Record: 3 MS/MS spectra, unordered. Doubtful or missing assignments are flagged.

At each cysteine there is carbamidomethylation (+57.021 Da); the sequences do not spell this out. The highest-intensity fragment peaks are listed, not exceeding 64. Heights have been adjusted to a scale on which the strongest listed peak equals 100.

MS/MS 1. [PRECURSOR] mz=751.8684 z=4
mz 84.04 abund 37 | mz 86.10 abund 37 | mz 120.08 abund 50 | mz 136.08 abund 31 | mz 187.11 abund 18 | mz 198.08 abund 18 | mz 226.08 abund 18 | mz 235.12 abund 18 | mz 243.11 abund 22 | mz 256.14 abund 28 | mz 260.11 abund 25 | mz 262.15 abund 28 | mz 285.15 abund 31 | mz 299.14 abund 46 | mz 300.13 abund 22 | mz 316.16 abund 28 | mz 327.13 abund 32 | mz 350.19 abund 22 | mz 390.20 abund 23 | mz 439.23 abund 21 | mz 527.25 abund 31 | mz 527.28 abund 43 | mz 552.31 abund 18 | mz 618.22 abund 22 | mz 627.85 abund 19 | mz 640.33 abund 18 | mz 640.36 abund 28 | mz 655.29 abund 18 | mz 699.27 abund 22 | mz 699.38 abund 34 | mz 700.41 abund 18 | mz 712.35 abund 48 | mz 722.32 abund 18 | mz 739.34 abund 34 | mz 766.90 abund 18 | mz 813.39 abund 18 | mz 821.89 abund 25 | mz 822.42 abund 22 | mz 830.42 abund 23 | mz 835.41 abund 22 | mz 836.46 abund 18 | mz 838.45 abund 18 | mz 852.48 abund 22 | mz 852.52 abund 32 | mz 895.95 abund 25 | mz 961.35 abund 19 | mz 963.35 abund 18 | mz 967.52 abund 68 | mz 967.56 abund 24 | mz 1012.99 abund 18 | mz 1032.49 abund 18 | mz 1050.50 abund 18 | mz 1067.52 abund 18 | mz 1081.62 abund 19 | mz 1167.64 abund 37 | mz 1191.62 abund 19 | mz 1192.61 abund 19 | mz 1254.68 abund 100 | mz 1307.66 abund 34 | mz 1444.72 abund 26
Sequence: YYIQNGIQSFMQNYSSIDVLLHQSR
Reliability: 99%
Alternatives: nothing close
From protein: DNA-dependent protein kinase catalytic subunit (PRKDC, P78527)
Labelled peaks:
1254.68 y11
967.52 y8
120.08 F immonium
299.14 a2
527.28 y4
84.04 Q-NH3 immonium
86.10 L/I immonium
1167.64 y10
739.34 b6
852.52 y7
327.13 b2
136.08 Y immonium
262.15 y2
640.36 y5
895.95 y15 2+
260.11 internal MQ
830.42 y14 2+
390.20 y3
835.41 b7-NH3
243.11 internal QN
300.13 internal QNG
627.85 y11 2+
722.32 b6-NH3
1012.99 y17 2+
1050.50 b9-NH3
1067.52 b9

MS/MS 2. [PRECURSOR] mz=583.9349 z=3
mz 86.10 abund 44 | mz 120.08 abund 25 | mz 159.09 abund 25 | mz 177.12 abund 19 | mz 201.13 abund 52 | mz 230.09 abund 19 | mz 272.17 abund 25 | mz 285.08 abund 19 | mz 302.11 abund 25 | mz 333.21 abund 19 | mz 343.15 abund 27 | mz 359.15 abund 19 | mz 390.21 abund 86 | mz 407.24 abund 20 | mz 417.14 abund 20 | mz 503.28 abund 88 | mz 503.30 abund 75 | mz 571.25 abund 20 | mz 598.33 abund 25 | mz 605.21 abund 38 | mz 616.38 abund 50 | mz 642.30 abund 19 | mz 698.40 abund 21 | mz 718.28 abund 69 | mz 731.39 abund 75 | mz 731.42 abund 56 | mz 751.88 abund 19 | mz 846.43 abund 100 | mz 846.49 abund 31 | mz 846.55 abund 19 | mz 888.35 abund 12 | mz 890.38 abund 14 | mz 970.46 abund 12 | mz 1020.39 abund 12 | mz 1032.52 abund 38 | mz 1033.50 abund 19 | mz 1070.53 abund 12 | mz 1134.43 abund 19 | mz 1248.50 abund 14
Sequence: M(+15.99)DPMNIWDDIITNR
Reliability: 55%
Alternatives: MDPM(+15.99)NIWDDIITNR (confidence 40%)
The fragments leave the site open.
From protein: DNA-dependent protein kinase catalytic subunit (PRKDC, P78527)
Labelled peaks (top candidate):
846.43 y7
390.21 y3
503.30 y4
731.39 y6
718.28 b6
616.38 y5
86.10 L/I immonium
605.21 b5
1032.52 y8
642.30 internal PMNIW
1134.43 b9

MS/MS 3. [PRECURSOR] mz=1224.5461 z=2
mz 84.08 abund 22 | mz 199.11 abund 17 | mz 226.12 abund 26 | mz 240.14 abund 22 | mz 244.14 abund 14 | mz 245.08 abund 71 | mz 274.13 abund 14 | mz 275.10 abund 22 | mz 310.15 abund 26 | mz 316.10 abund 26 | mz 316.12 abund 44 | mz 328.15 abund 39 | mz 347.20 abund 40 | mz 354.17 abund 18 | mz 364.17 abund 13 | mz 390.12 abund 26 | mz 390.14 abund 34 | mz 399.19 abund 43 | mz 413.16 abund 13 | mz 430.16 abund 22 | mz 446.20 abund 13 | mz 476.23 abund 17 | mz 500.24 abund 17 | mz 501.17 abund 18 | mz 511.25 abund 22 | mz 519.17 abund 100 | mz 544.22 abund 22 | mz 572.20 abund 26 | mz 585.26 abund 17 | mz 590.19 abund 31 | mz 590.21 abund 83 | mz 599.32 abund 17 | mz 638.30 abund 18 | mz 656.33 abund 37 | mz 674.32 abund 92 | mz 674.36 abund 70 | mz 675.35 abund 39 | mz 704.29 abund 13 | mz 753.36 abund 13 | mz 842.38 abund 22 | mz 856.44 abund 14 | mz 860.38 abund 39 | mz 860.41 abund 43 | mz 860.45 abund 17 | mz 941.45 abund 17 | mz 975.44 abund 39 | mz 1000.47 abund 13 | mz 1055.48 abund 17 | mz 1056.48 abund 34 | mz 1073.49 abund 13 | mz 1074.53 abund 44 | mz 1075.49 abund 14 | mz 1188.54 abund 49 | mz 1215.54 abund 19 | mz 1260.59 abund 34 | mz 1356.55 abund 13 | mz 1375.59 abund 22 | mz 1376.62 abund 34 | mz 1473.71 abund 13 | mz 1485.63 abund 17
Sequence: (-17.03)-QYDEALNKQDWVDGEPTEAEK
Reliability: 99%
Alternatives: nothing close
From protein: DNA-dependent protein kinase catalytic subunit (PRKDC, P78527)
Labelled peaks:
519.17 b4
590.21 b5
1188.54 b10
860.41 y8
399.19 internal PTEA
347.20 y3
328.15 internal EPT
975.44 y9
656.33 y6-H2O
1056.48 b9-NH3
1260.59 y11
390.12 b3
572.20 b5-H2O
275.10 b2
842.38 y8-H2O
1375.59 y12
1215.54 precursor-H2O 2+
501.17 b4-H2O
1485.63 y13-H2O
476.23 y4
1055.48 b9-H2O
1073.49 b9

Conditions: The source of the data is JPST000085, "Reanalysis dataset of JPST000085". Derived from Homo sapiens. Proteolysis: trypsin. Acquisition was done on TripleTOF 5600.